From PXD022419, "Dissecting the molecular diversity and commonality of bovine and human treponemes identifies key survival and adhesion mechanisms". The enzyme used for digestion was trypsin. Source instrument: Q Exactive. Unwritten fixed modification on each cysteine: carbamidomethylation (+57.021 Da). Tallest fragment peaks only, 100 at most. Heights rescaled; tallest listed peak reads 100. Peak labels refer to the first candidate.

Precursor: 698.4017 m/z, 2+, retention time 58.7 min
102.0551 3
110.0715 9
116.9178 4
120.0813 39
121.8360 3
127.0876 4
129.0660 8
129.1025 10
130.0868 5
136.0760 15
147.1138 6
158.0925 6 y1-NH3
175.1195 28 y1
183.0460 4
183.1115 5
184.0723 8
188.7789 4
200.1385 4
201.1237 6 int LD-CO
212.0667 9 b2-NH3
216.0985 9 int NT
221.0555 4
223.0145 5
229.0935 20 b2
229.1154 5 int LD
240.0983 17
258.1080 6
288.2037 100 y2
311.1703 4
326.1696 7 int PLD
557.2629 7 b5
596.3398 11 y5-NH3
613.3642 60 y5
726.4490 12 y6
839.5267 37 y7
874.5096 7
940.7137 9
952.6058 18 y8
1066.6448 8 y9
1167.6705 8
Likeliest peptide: NNTNLLIPLDIR, 0.99
Modified residues: none; Chemical formula: C61H106N18O19; Explained intensity: 65%; Bonds covered: 8 of 11; Observed mass: 1394.789 Da; Order not shown by the fragments: P8-D10